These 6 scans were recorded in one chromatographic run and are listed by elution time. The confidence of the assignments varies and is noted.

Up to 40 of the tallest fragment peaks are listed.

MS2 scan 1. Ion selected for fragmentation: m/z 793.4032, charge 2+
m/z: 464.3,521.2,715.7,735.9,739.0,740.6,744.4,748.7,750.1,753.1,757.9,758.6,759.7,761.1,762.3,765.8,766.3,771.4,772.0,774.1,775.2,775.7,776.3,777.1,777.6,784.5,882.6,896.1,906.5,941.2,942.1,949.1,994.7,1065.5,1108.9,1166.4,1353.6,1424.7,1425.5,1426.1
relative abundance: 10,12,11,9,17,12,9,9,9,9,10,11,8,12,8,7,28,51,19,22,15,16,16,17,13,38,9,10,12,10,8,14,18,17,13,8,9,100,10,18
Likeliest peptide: (tmtpro)-SEAGSSTPTTSTR
Match probability: 0.70
Other contenders: none of these [0.30]
Fragment matches: 784.5 is precursor-H2O 2+, 994.7 is y10, 1065.5 is y11, 521.2 is b2, 906.5 is b7-H2O, 464.3 is y4

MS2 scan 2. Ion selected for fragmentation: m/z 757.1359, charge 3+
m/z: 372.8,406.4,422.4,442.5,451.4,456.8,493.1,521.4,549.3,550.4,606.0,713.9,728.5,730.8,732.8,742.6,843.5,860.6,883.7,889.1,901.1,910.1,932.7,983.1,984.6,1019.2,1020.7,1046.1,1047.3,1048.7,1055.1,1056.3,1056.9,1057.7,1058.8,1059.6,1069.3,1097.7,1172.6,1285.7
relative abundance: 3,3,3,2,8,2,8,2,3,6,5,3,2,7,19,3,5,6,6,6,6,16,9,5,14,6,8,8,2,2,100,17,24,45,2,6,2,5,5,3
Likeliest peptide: no peptide assigned

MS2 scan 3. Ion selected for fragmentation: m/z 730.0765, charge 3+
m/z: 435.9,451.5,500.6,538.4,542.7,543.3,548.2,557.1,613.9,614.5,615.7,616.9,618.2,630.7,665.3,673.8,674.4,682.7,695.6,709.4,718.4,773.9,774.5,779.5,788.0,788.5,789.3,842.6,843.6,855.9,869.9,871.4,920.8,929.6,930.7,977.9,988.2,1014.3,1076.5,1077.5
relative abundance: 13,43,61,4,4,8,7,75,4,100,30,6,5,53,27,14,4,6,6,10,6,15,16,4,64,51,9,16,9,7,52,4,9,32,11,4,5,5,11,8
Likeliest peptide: (tmtpro)-LISHDELFSDIYK(tmtpro)
Match probability: 0.99
Fragment matches: 614.5 is y2, 557.1 is b7 2+, 788.0 is b11 2+, 500.6 is b6 2+, 630.7 is b8 2+, 869.9 is b12 2+, 451.5 is y1, 929.6 is y5, 615.7 is y2 isotope, 665.3 is b9-H2O 2+, 842.6 is y4, 673.8 is b9 2+, 435.9 is b5 2+, 930.7 is y5 isotope, 1076.5 is y6, 709.4 is y3-H2O, 843.6 is y4 isotope, 1077.5 is y6 isotope

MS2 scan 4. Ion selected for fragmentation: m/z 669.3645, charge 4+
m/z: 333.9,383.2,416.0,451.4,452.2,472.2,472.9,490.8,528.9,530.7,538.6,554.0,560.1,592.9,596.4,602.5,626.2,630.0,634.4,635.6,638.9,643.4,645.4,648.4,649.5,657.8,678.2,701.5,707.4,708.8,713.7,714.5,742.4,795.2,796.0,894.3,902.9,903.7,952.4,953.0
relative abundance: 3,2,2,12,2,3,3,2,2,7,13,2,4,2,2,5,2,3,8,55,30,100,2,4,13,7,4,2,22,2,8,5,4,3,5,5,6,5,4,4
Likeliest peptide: (tmtpro)-QLM(ox)HERLFGHSSTSALSAILR
Match probability: 0.30
Other contenders: none of these [0.70]
Fragment matches: 638.9 is b14-H2O 3+, 472.2 is y4

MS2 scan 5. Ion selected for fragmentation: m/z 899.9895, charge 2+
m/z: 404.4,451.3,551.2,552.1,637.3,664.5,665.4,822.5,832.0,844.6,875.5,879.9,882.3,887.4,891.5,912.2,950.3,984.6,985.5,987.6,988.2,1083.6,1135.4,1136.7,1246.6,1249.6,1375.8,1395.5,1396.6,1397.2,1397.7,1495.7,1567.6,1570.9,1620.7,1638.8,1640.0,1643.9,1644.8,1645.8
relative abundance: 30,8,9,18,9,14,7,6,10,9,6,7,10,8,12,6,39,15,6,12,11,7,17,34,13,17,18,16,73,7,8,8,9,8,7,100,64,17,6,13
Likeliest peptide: (tmtpro)-VFLGTFLYEYSR
Match probability: 0.40
Other contenders: none of these [0.60]
Fragment matches: 404.4 is b1, 1135.4 is y9, 1395.5 is y11, 664.5 is b3, 551.2 is b2, 665.4 is b3 isotope, 822.5 is b5

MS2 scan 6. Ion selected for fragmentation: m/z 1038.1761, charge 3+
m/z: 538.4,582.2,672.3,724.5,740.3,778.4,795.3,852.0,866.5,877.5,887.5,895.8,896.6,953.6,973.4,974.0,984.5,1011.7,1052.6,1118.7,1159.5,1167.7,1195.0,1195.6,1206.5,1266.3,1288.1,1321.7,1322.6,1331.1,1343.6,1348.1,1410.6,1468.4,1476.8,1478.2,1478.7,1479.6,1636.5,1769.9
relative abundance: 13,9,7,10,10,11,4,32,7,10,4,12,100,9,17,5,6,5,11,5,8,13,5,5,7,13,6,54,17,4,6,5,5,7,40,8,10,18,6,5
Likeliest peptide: (tmtpro)-NYPVVSIEDPFDQDDWAAWSK(tmtpro) and a sodium ion in place of a proton (+21.982 Da), position not fixed by the fragments
Match probability: 0.90
Fragment matches: 896.6 is y12 2+, 1321.7 is b9, 852.0 is b12 2+, 973.4 is b14 2+, 1322.6 is b9 isotope, 1266.3 is y19 2+, 1167.7 is y7, 538.4 is y2, 1052.6 is y6, 778.4 is b4, 877.5 is b5, 724.5 is y3, 582.2 is b2, 866.5 is y5, 1206.5 is b8, 1288.1 is b19 2+, 1195.0 is b18 2+, 1118.7 is y16 2+, 1348.1 is y20 2+, 1410.6 is y9, 887.5 is y12-H2O 2+

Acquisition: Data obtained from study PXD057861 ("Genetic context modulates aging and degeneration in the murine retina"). The sample derives from Mus musculus. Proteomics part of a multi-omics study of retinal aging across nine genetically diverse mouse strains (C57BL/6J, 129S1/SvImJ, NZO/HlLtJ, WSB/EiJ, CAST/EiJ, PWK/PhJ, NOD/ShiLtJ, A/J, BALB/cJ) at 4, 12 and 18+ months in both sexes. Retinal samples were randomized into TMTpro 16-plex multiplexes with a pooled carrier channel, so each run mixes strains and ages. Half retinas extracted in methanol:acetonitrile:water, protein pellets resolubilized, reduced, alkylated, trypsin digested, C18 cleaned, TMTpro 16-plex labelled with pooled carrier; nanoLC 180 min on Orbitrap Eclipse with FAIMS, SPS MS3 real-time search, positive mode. Sample details: material: retina; mixed conditions: nine mouse strains at 4, 12 and 18 months, both sexes, plus pooled carrier channel. Digestion of the proteins employed trypsin. Instrument: Orbitrap Eclipse, CID. The fragment scans are low resolution (about ±0.5 m/z).